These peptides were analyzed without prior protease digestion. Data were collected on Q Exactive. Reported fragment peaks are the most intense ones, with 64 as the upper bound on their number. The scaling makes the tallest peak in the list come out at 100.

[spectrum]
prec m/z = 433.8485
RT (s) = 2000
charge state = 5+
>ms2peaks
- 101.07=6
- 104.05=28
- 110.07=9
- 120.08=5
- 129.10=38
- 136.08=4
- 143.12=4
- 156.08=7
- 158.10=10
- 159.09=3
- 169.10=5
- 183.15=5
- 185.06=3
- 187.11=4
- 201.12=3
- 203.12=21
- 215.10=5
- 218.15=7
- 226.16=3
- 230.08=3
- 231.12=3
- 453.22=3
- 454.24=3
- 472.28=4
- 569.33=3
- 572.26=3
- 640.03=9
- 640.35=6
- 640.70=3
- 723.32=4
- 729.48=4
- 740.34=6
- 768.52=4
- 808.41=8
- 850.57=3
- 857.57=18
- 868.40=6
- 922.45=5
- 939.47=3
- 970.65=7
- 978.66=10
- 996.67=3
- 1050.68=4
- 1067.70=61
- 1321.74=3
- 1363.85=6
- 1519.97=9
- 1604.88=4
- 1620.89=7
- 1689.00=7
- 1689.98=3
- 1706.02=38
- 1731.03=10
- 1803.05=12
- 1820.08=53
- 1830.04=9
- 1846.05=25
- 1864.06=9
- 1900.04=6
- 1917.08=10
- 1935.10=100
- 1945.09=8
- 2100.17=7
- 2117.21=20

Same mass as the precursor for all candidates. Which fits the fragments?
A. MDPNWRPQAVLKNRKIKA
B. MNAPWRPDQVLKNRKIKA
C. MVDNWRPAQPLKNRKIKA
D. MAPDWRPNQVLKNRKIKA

C, MVDNWRPAQPLKNRKIKA. Ion types: b and y; matched: 4 for A, 4 for B, 11 for C and 4 for D.

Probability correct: 99%
Assigned peaks: imm. Q (101.07), imm. M (104.05), imm. W (159.09), internal PA (169.10), internal VD-CO (187.11), y(2)-NH3 (201.12), a(2) (203.12), internal VD (215.10), y(2) (218.15), internal DN (230.08), b(2) (231.12), internal DNWR (572.26), y(6) (729.48), y(7) (857.57), y(8) (970.65), y(9)-NH3 (1050.68), y(9) (1067.70), y(12) (1363.85), y(13) (1519.97), y(14)-NH3 (1689.00), y(14) (1706.02), y(15)-NH3 (1803.05), y(15) (1820.08), y(16)-H2O (1917.08), y(16) (1935.10)